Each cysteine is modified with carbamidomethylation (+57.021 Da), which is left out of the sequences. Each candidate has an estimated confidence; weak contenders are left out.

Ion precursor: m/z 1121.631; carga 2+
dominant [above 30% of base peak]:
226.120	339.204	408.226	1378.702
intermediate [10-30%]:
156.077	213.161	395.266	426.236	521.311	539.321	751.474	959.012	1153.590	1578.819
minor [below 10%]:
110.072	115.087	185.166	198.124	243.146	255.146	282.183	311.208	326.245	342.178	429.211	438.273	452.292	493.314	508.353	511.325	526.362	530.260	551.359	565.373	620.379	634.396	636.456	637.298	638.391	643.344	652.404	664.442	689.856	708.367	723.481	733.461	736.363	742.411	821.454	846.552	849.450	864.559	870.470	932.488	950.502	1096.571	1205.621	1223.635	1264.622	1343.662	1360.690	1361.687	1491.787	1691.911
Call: VLLPQLSLPQGPEQVLTSSVH
Chance of being right: 99%
Other possibilities: none found
Matched intensity: 74%; Cleavages seen: 16 of 20; Species: Homo sapiens; Neutral mass: 2241.247 Da
Ions assigned: 110.072: imm(H) | 156.077: y1 | 185.166: a2 | 198.124: internal-PQ-CO | 213.161: b2 | 226.120: internal-PQ | 255.146: y2 | 326.245: b3 | 339.204: internal-LPQ | 342.178: y3 | 426.236: internal-PQLS | 429.211: y4 | 452.292: internal-LLPQ | 530.260: y5 | 539.321: internal-PQLSL | 551.359: b5 | 637.298: internal-PQGPEQ | 643.344: y6 | 664.442: b6 | 689.856: y13 2+ | 723.481: a7 | 733.461: b7-H2O | 742.411: y7 | 751.474: b7 | 846.552: b8-H2O | 864.559: b8 | 870.470: y8 | 950.502: y18-NH3 2+ | 959.012: y18 2+ | 1096.571: y10 | 1153.590: y11 | 1264.622: y12-NH3 | 1360.690: y13-H2O | 1361.687: y13-NH3 | 1378.702: y13 | 1491.787: y14 | 1578.819: y15 | 1691.911: y16

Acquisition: The material is from Homo sapiens. Fragmented by HCD.